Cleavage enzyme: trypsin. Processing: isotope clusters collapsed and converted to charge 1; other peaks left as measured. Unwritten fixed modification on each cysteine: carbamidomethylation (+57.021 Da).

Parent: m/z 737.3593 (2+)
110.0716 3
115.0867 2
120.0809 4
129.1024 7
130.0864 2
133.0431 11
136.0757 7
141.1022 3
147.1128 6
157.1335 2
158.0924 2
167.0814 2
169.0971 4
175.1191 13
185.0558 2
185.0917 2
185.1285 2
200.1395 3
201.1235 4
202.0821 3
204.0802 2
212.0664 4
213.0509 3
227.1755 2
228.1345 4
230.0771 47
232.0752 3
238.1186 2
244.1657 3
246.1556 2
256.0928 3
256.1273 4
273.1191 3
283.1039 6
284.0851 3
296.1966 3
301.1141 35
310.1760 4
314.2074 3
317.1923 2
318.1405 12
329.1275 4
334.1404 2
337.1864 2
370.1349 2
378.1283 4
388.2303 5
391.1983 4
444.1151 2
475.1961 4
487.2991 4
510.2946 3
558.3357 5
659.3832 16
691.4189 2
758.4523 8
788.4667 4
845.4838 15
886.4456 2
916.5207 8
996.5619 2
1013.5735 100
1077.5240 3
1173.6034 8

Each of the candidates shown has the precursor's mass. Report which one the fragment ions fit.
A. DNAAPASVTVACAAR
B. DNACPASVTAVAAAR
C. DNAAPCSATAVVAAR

Answer B: DNACPASVTAVAAAR. Matches among the b and y ions: 6 for A, 14 for B and 8 for C.

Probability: 99%
Annotated peaks: imm C(cam) at 133.0431, PA-CO internal at 141.1022, y1-NH3 at 158.0924, PA internal at 169.0971, y1 at 175.1191, VT internal at 201.1235, a2 at 202.0821, AC-CO internal at 204.0802, b2-H2O at 212.0664, b2-NH3 at 213.0509, b2 at 230.0771, AC internal at 232.0752, PAS-H2O internal at 238.1186, y2 at 246.1556, PAS internal at 256.1273, a3 at 273.1191, b3-H2O at 283.1039, b3-NH3 at 284.0851, b3 at 301.1141, y3 at 317.1923, ACP internal at 329.1275, y4 at 388.2303, b4-NH3 at 444.1151, y5 at 487.2991, y6 at 558.3357, y7 at 659.3832, y8 at 758.4523, y9 at 845.4838, y10 at 916.5207, y11 at 1013.5735, y12 at 1173.6034